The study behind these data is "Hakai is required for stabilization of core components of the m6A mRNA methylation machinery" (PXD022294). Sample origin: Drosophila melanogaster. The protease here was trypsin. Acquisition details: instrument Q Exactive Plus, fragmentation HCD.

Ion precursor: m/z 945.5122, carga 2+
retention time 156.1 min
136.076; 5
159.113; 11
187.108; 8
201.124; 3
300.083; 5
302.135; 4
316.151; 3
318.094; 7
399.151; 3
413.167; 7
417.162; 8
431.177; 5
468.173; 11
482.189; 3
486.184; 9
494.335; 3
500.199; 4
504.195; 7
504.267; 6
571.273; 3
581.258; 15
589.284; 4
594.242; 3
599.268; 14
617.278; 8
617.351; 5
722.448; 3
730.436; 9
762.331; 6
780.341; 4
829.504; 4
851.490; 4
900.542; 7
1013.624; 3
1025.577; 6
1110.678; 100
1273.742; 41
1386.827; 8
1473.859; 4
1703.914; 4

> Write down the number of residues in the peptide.
Residue count: 17.

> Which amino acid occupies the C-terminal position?
The residue is lysine (K).

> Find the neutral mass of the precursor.
1889.010 Da, found by subtracting 1.00728 from the m/z and multiplying the difference by 2.

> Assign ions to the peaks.
136.076 (Imm-Y), 159.113 (a2), 187.108 (b2), 201.124 (SL internal), 300.083 (DDS-H2O internal), 302.135 (b3), 316.151 (DSL internal), 318.094 (DDS internal), 399.151 (b4-H2O), 417.162 (b4), 431.177 (DDSL internal), 486.184 (b5-H2O), 494.335 (PIAVL internal), 504.195 (b5), 504.267 (y4), 589.284 (a6), 599.268 (b6-H2O), 617.278 (b6), 617.351 (y5), 730.436 (y6), 762.331 (b7-H2O), 780.341 (b7), 829.504 (y7), 900.542 (y8), 1013.624 (y9), 1110.678 (y10), 1273.742 (y11), 1386.827 (y12), 1473.859 (y13), 1703.914 (y15)

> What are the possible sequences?
  SVDDSLYPIAVLIDELK, 99%